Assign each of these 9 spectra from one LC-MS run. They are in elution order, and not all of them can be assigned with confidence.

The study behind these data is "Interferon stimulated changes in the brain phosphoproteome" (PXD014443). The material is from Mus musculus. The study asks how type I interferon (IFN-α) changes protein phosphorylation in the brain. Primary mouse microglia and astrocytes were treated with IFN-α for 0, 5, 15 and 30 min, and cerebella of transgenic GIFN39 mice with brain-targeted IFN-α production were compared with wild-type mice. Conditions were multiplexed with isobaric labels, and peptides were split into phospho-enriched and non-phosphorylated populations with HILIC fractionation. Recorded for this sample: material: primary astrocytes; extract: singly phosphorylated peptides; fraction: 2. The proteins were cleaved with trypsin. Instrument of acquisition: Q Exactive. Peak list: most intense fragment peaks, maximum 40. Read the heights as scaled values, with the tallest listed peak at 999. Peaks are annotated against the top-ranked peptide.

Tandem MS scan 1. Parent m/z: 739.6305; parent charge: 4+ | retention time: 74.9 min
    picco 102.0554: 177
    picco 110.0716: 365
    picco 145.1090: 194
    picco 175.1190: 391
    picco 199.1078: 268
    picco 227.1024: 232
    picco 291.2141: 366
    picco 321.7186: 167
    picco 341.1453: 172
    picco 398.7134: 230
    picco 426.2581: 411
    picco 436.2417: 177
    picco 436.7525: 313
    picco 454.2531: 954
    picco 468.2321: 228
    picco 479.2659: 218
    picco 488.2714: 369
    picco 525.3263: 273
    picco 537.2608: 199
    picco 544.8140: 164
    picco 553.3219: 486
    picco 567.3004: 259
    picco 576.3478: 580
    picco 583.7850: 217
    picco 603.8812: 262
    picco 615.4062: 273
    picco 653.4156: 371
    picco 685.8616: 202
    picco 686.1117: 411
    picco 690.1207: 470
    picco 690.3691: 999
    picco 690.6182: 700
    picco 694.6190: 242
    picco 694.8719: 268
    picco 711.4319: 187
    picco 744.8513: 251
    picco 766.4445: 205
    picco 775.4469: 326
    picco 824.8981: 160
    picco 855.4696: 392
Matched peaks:
* 291.21 = y1 +K[iTRAQ4plex]
* 615.41 = y4 +PAR
* 603.88 = y8^2
* 653.42 = y9^2 +V
* 454.25 = b3 +[iTRAQ4plex]-ATH
* 553.32 = b4 +V
* 766.44 = y11-17^2
* 436.24 = b3-18
* 426.26 = a3
* 525.33 = a4
* 341.15 = int(PEN)
* 102.06 = E immonium
* 110.07 = H immonium
* 145.11 = whole tag
Suggested sequence: [iTRAQ4plex]-ATHVPENS[Phospho]DTEQDVFTAK[iTRAQ4plex]PARK[iTRAQ4plex] isolated at M+2
Reliability: 55%
Other possibilities: [iTRAQ4plex]-ATHVPENSDT[Phospho]EQDVFTAK[iTRAQ4plex]PARK[iTRAQ4plex] isolated at M+2 [30%]; other [15%]
Observed mass: 2954.493 Da (M+2 peak)

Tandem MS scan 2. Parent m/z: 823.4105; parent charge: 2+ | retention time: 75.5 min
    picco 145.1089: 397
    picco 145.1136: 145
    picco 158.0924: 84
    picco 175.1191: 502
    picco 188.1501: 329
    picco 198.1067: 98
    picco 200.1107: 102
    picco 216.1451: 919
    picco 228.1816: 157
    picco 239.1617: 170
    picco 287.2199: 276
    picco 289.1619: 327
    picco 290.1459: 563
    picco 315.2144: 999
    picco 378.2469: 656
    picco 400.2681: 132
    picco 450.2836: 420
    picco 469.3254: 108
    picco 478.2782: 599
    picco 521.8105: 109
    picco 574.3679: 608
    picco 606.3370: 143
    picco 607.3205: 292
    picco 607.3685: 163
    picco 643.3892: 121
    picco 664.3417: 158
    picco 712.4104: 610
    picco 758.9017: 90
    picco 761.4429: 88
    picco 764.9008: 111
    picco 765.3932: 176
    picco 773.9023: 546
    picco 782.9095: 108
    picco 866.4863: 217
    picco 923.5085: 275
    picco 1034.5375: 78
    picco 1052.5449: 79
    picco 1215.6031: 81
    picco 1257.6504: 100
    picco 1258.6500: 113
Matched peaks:
* 378.25 = y2 +K[iTRAQ4plex]S
* 574.37 = y4 +PV
* 216.15 = b1 +[iTRAQ4plex]-A
* 315.21 = b2 +V
* 478.28 = b3 +Y
* 606.34 = b4 +Q
* 643.39 = y5-98
* 188.15 = a1
* 287.22 = a2
* 450.28 = a3
* 469.33 = int(PVK[iTRAQ4plex])
* 145.11 = whole tag
Suggested sequence: [iTRAQ4plex]-AVYQGPGSS[Phospho]PVK[iTRAQ4plex]S isolated at M+1
Reliability: 30%
Other possibilities: other [70%]
Observed mass: 1644.806 Da (M+1 peak)

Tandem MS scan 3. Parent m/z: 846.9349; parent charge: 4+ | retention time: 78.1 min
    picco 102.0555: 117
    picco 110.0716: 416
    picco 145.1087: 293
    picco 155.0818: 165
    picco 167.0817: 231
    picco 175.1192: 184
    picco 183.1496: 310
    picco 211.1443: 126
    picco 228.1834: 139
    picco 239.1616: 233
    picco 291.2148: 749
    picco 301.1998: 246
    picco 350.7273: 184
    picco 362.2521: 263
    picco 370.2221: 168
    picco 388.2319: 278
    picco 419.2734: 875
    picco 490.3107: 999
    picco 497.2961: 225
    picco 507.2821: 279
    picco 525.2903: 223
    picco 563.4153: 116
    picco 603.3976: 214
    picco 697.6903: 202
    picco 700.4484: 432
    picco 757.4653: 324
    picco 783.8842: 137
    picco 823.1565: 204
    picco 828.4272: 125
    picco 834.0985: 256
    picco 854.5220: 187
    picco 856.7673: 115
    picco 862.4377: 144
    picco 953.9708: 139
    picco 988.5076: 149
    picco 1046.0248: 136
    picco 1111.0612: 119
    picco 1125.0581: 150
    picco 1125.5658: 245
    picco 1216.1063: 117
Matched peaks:
* 291.21 = y1 +K[iTRAQ4plex]
* 362.25 = y2 +A
* 419.27 = y3 +G
* 490.31 = y4 +A
* 603.40 = y5 +L
* 700.45 = y6 +P
* 350.73 = y6^2
* 757.47 = y7 +G
* 854.52 = y8 +P
* 301.20 = b2 +[iTRAQ4plex]-GV
* 388.23 = b3 +S
* 525.29 = b4 +H
* 988.51 = b16^2
* 1046.02 = b17^2 +D
* 697.69 = b17^3
* 1125.06 = b19^2 +SA
* 370.22 = b3-18
* 507.28 = b4-18
* 1216.11 = b21-98^2
* 497.30 = a4
* 155.08 = int(PG)
* 183.15 = int(PL-28)
* 211.14 = int(PL)
* 102.06 = E immonium
* 110.07 = H immonium
* 145.11 = whole tag
* 1125.57 = b19^2+i
Suggested sequence: [iTRAQ4plex]-GVSHPGEK[iTRAQ4plex]AENQRPAEDSALS[Phospho]PGPLAGAK[iTRAQ4plex] isolated at M+2
Reliability: 95%
Other possibilities: [iTRAQ4plex]-GVSHPGEK[iTRAQ4plex]AENQRPAEDS[Phospho]ALSPGPLAGAK[iTRAQ4plex] isolated at M+2 [5%]
Species: Mus musculus
Observed mass: 3383.710 Da (M+2 peak)
Stretches of unproven order: G1-V2, P5-E16, S18-A19, L20-S21

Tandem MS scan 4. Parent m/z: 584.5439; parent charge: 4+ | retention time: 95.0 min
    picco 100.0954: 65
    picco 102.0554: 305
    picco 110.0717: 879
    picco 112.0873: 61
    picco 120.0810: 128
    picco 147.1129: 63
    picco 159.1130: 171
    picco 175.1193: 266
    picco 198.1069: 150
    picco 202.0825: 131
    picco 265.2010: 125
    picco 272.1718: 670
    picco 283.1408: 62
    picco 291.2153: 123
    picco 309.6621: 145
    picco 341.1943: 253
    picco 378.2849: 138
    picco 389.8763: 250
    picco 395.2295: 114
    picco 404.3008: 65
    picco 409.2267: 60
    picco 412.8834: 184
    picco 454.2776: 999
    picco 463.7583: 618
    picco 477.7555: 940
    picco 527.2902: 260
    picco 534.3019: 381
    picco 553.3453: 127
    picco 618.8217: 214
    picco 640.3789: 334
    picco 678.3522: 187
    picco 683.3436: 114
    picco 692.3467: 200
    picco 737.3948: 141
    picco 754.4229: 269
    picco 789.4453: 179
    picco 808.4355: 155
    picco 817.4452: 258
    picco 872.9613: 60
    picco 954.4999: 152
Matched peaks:
* 175.12 = y1 +R
* 272.17 = y2 +P
* 817.45 = b6
* 409.23 = b6^2
* 954.50 = b7 +H
* 477.76 = b7^2
* 527.29 = b8^2 +V
* 389.88 = b9^3 +N
* 692.35 = b11^2 +SE
* 341.19 = y3-98
* 454.28 = y4-98
* 553.35 = y5-98
* 640.38 = y6-98
* 754.42 = y7-98
* 618.82 = b10-18^2
* 683.34 = b11-18^2
* 789.45 = a6
* 202.08 = int(NS)
* 283.14 = int(PGQ)
* 102.06 = E immonium
* 110.07 = H immonium
* 112.09 = R-17 immonium
* 120.08 = F immonium
Suggested sequence: [iTRAQ4plex]-RPGQSFHVNSEVNSVLS[Phospho]PR isolated at M+1
Reliability: 98%
Species: Mus musculus
Observed mass: 2334.146 Da (M+1 peak)
Stretches of unproven order: R1-F6, S10-E11, V12-S17

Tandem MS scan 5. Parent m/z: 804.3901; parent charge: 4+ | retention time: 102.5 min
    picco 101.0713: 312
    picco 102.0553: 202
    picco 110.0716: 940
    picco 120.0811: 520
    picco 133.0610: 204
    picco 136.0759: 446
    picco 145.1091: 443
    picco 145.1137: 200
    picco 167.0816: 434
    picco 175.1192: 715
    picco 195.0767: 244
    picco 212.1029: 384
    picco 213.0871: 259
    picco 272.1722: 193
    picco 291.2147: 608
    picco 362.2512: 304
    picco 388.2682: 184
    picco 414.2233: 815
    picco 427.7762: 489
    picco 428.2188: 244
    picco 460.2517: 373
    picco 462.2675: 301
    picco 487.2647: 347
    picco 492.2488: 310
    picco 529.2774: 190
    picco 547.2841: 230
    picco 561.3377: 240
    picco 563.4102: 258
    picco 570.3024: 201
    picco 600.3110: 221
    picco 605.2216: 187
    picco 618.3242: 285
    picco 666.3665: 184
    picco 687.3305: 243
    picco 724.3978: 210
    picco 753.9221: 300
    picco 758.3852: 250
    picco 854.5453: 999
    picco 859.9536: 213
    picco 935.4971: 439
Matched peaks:
* 291.21 = y1 +K[iTRAQ4plex]
* 563.41 = y2 +K[iTRAQ4plex]
* 854.55 = y5 +PGH
* 427.78 = y5^2
* 753.92 = y11^2
* 859.95 = y13^2 +PN[Deamidated]
* 460.25 = b3 +[iTRAQ4plex]-SLD
* 547.28 = b4 +S
* 618.32 = b5 +A
* 529.28 = b4-18
* 600.31 = b5-18
* 758.39 = b7-98
* 213.09 = int(PN[Deamidated])
* 605.22 = int(PN[Deamidated]GYGD)
* 101.07 = Q immonium
* 110.07 = H immonium
* 120.08 = F immonium
* 136.08 = Y immonium
* 145.11 = whole tag
Suggested sequence: [iTRAQ4plex]-SLDSAAS[Phospho]PQNGDQPN[Deamidated]GYGDLFPGHK[iTRAQ4plex]K[iTRAQ4plex] isolated at M+1
Reliability: 70%
Other possibilities: [iTRAQ4plex]-SLDSAAS[Phospho]PQNGDQPNGYGDLFPGHK[iTRAQ4plex]K[iTRAQ4plex] isolated at M+2 [10%]; [iTRAQ4plex]-SLDSAAS[Phospho]PQN[Deamidated]GDQPNGYGDLFPGHK[iTRAQ4plex]K[iTRAQ4plex] isolated at M+1 [5%]
Species: Mus musculus
Observed mass: 3213.531 Da (M+1 peak)

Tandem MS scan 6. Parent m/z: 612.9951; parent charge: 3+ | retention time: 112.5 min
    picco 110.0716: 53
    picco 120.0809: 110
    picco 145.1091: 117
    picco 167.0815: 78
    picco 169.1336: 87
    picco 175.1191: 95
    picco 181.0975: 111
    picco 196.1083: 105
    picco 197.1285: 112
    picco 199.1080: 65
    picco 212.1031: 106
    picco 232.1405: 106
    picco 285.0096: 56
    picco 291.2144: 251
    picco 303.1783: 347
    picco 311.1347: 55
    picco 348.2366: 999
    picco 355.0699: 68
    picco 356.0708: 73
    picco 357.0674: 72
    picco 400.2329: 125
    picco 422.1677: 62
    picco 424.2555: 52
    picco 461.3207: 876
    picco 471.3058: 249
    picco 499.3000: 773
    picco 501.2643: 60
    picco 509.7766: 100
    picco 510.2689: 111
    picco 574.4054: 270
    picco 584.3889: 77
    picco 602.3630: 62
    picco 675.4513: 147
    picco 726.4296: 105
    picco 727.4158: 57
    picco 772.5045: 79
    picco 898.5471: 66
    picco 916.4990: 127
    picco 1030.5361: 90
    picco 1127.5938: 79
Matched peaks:
* 291.21 = y1 +K[iTRAQ4plex]
* 348.24 = y2 +G
* 461.32 = y3 +L
* 574.41 = y4 +I
* 675.45 = y5 +T
* 772.50 = y6 +P
* 232.14 = b1 +[iTRAQ4plex]-S
* 303.18 = b2 +A
* 400.23 = b3 +P
* 499.30 = b4 +V
* 726.43 = b6 +IN
* 898.55 = y8-98
* 471.31 = a4
* 169.13 = int(PV-28)
* 181.10 = int(PT-18)
* 197.13 = int(PV)
* 199.11 = int(PT)
* 424.26 = int(PVIN)
* 145.11 = whole tag
Suggested sequence: [iTRAQ4plex]-SAPVINN[Deamidated]GS[Phospho]PTILGK[iTRAQ4plex]
Reliability: 75%
Other possibilities: [iTRAQ4plex]-SAPVIN[Deamidated]NGS[Phospho]PTILGK[iTRAQ4plex] [10%]; other [15%]
Species: Mus musculus
Observed mass: 1835.963 Da

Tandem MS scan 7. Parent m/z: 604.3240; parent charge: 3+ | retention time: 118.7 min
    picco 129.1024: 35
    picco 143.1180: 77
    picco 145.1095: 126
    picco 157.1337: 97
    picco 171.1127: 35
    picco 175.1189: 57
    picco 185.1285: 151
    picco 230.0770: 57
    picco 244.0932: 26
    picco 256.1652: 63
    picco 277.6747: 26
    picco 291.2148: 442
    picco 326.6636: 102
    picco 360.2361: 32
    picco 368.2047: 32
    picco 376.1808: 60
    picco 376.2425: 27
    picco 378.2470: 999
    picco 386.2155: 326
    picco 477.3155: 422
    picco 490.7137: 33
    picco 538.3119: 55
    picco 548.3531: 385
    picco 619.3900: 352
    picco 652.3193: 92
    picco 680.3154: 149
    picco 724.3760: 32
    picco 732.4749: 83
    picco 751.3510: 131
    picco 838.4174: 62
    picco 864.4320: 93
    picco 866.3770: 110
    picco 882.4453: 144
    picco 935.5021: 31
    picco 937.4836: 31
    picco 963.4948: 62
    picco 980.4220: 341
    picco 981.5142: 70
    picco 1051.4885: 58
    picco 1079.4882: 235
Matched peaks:
* 291.21 = y1 +K[iTRAQ4plex]
* 378.25 = y2 +S
* 477.32 = y3 +V
* 548.35 = y4 +A
* 619.39 = y5 +A
* 732.47 = y6 +L
* 680.32 = b5
* 751.35 = b6 +A
* 866.38 = b7 +N[Deamidated]
* 980.42 = b9 +GG
* 1079.49 = b10 +V
* 360.24 = y2-18
* 386.22 = b3-98
* 882.45 = b9-98
* 981.51 = b10-98
* 652.32 = a5
* 1051.49 = a10
* 143.12 = int(VA-28)
* 157.13 = int(LA-28)
* 171.11 = int(VA)
* 185.13 = int(LA)
* 230.08 = int(N[Deamidated]GG)
* 244.09 = int(AN[Deamidated]G)
* 256.17 = int(LAA)
* 145.11 = whole tag
Suggested sequence: [iTRAQ4plex]-AT[Phospho]SPVAN[Deamidated]GGVLAAVSK[iTRAQ4plex]
Reliability: 90%
Species: Mus musculus
Observed mass: 1809.950 Da
Stretches of unproven order: A1-V5

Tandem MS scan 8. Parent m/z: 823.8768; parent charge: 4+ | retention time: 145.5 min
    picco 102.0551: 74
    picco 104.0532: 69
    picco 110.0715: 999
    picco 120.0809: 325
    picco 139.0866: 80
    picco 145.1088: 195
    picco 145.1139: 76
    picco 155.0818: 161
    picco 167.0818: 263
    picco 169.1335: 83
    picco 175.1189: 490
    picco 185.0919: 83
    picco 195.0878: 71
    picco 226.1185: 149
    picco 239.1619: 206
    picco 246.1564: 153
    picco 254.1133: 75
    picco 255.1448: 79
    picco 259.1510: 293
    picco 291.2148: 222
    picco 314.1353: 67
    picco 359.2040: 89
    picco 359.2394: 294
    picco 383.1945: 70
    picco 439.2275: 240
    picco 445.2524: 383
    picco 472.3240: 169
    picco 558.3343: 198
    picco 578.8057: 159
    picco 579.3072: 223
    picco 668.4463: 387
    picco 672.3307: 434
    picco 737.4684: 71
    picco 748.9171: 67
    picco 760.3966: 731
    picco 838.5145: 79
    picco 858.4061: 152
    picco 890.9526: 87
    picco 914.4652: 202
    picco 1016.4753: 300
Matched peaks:
* 175.12 = y1 +R
* 359.20 = y3 +SP
* 672.33 = y6 +PSE
* 858.41 = y7 +W
* 1016.48 = y9 +GT
* 259.15 = b1 +[iTRAQ4plex]-N
* 439.23 = b6^2
* 255.14 = y2-17
* 578.81 = b9-98^2
* 167.08 = int(PS-18)
* 185.09 = int(PS)
* 195.09 = int(HG)
* 314.14 = int(PSE)
* 102.06 = E immonium
* 104.05 = M immonium
* 110.07 = H immonium
* 120.08 = F immonium
* 145.11 = whole tag
* 579.31 = b9-98^2+i
Suggested sequence: [iTRAQ4plex]-NMPSFRLPS[Phospho]PPNTVDMEHGTWPSESPR isolated at M+2
Reliability: 55%
Other possibilities: [iTRAQ4plex]-NMPSFRLPS[Phospho]PPN[Deamidated]TVDMEHGTWPSESPR isolated at M+1 [30%]; other [15%]
Species: Mus musculus
Observed mass: 3291.478 Da (M+2 peak)

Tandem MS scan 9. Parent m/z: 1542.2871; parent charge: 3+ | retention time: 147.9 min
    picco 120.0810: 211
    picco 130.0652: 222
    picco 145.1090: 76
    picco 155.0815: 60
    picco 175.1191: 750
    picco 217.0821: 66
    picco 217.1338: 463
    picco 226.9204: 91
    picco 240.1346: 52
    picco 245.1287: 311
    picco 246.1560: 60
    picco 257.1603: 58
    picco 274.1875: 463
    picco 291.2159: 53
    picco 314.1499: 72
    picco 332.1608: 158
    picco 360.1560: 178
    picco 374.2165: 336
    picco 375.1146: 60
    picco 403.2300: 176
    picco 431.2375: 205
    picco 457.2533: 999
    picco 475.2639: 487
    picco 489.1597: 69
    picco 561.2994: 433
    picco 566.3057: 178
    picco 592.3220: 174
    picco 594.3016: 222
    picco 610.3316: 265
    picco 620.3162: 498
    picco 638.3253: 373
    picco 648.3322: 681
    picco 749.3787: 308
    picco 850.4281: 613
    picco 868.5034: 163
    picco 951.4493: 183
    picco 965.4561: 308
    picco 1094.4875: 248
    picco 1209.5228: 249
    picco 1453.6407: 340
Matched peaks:
* 175.12 = y1 +R
* 274.19 = y2 +V
* 403.23 = y3 +E
* 561.30 = y5 +GT
* 648.33 = y6 +S
* 749.38 = y7 +T
* 850.43 = y8 +T
* 965.46 = y9 +D
* 1094.49 = y10 +E
* 1209.52 = y11 +D
* 1453.64 = y13 +PF
* 246.16 = b1 +[iTRAQ4plex]-T
* 374.22 = b2 +Q
* 475.26 = b3 +T
* 638.33 = b4 +Y
* 951.45 = b7 +PTD
* 257.16 = y2-17
* 457.25 = b3-18
* 620.32 = b4-18
* 610.33 = a4
* 217.08 = int(TD)
* 217.13 = int(PF-28)
* 245.13 = int(PF)
* 314.15 = int(PFS-18)
* 332.16 = int(PFS)
* 360.16 = int(PFD)
* 120.08 = F immonium
* 145.11 = whole tag
Suggested sequence: [iTRAQ4plex]-TQTYPTDWS[Phospho]DDESNNPFSSTDANGDSNPFDEDTTSGTEVR isolated at M+1
Reliability: 25%
Other possibilities: [iTRAQ4plex]-TQTYPTDWSDDESNNPFSSTDANGDS[Phospho]NPFDEDTTSGTEVR isolated at M+1 [15%]; [iTRAQ4plex]-TQTYPTDWSDDESNNPFSSTDAN[Deamidated]GDS[Phospho]NPFDEDTTSGTEVR [10%]; [iTRAQ4plex]-TQTYPTDWSDDESNNPFS[Phospho]STDANGDSNPFDEDTTSGTEVR isolated at M+1 [10%]; other [40%]
Observed mass: 4623.839 Da (M+1 peak)